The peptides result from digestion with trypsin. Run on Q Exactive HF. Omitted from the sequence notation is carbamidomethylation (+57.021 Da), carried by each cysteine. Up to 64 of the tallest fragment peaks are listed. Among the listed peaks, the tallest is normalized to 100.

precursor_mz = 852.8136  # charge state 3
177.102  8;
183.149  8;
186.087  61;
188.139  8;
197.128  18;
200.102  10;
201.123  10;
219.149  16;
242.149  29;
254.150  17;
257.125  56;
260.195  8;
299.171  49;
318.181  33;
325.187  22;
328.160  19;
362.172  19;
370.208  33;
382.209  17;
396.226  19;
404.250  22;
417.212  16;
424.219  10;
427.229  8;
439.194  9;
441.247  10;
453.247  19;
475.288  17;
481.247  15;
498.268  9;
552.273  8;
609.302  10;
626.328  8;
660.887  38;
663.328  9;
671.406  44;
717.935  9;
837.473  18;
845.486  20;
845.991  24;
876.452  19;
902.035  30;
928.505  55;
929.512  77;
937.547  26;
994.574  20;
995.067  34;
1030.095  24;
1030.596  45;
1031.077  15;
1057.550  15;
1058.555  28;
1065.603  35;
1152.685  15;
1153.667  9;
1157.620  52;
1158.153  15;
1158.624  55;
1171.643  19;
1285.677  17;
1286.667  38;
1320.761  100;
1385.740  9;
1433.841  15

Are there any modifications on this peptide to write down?
No.

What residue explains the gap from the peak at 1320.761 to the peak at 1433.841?
The step is 113.080; leucine or isoleucine (L/I) has residue mass 113.084 and matches it.

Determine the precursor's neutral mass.
2555.419 Da = 3 × (m/z − 1.00728).

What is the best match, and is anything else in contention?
{"GALGQAANALQQLPAPIRDPVASGLK": "99%"}

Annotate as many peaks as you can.
1320.76 y13, 257.13 int. GQA, 299.17 b4, 1030.60 y20^2 iso1, 671.41 y7, 660.89 y13^2, 1065.60 y21^2, 370.21 int. LQQ, 902.04 y17^2, 242.15 b3, 937.55 y18^2, 1030.10 y20^2, 845.99 y16^2 iso1, 404.25 y4, 994.57 y19^2, 845.49 y16^2, 328.16 int. GQAA, 475.29 y5, 1152.69 y11, 1433.84 y14, 1158.15 y23^2, 481.25 b6-NH3, 441.25 int. ALQQ, 498.27 b6, 552.27 b7-NH3, 260.20 y2, 427.23 b5

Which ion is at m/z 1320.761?
m/z 1320.761 is due to y13, that is, the last 13 residues (PAPIRDPVASGLK), charge 1+.

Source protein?
Plastid lipid-associated protein/fibrillin conserved domain-containing protein (LOC100779837, I1L2M2), residues 233 to 258 (other genes whose proteins hold it: 1).

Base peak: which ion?
Assignment for m/z 1320.761: y13, i.e. the last 13 residues (PAPIRDPVASGLK), charge 1+.